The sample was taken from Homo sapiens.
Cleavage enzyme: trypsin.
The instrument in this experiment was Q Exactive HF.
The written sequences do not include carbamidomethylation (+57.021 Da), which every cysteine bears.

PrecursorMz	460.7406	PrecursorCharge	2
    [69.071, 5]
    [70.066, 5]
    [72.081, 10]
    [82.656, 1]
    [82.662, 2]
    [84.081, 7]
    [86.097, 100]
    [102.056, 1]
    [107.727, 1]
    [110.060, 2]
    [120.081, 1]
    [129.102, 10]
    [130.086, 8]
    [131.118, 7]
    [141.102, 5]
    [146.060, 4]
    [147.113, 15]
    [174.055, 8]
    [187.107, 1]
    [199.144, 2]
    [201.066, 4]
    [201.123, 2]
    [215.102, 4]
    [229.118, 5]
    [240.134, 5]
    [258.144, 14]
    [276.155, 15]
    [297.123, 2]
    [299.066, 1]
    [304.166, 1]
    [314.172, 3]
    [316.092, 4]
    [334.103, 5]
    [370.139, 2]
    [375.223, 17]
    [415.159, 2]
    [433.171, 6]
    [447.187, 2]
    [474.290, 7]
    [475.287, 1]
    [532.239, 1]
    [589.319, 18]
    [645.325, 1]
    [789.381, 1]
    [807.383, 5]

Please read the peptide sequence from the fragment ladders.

The 2+ precursor at m/z 460.7406 corresponds to a neutral mass of 919.467 Da.

y ions, from the C-terminus, starting at water plus a proton (19.018):
y1 147.113: +128.095 = K
y2 276.155: +129.042 = E
y3 375.223: +99.068 = V
y4 474.290: +99.067 = V
y5 589.319: +115.029 = D
y(n) 807.383: +218.064 = a gap consistent with A + M(+15.99), or M + S
Interval from the last y ion to the full peptide (MH+): 113.09 = L/I

b fragments, read from the N-terminus, starting with one proton (1.007):
b(n) 447.187: +446.180 = an open gap
b(n) 645.325: +198.138 = perhaps V + V
Beyond the last b ion, up to the whole peptide (MH+, less water): 257.14 = a gap consistent with E + K, or R + T

Sequence with mass gaps: L(218.064 Da)DVVEK. L is written for L/I.

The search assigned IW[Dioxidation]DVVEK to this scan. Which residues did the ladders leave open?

W[Dioxidation] weighs 218.069, for the gap of 218.064.
The peptide's calculated mass is 919.465 Da.

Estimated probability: 90%
Assigned peaks: 72.08 [Imm-V], 84.08 [Imm-K-NH3], 86.10 [Imm-L/I], 102.06 [Imm-E], 129.10 [y1-H2O+], 130.09 [y1-NH3+], 147.11 [y1+], 187.11 [DV-CO internal], 199.14 [VV internal], 201.12 [VE-CO internal], 215.10 [DV internal], 229.12 [VE internal], 258.14 [y2-H2O+], 276.16 [y2+], 304.17 [a2+], 314.17 [DVV internal], 334.10 [W[Dioxidation]D internal], 375.22 [y3+], 433.17 [W[Dioxidation]DV internal], 447.19 [b3+], 474.29 [y4+], 532.24 [W[Dioxidation]DVV internal], 589.32 [y5+], 645.33 [b5+], 789.38 [y6-H2O+], 807.38 [y6+]